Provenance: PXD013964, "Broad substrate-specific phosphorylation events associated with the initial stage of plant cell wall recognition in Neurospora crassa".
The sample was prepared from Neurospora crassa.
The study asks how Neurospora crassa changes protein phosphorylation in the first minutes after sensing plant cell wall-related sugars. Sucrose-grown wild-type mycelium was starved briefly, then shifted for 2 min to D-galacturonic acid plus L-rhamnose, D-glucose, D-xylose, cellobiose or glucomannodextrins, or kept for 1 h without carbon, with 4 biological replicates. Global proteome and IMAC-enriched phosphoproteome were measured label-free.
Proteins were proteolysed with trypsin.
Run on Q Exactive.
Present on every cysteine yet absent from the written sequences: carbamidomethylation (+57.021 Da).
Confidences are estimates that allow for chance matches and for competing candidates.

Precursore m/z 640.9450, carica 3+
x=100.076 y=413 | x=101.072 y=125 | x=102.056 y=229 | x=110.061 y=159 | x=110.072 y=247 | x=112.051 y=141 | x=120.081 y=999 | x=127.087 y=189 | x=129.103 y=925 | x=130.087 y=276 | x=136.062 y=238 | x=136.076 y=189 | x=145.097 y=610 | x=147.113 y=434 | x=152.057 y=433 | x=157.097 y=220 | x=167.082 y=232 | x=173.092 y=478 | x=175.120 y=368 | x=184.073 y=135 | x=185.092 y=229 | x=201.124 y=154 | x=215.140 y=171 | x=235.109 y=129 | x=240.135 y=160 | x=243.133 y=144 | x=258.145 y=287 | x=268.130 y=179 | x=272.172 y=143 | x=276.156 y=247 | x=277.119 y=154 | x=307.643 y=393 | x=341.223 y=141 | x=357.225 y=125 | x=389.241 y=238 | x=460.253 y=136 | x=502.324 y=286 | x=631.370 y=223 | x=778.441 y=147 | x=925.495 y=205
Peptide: FEDDHIDEMTPEMRR
Match confidence: 0.60
Measured neutral mass: 1919.813 Da
Peak assignments:
102.056  imm E
110.072  imm H
120.081  imm F
175.120  y1
277.119  b2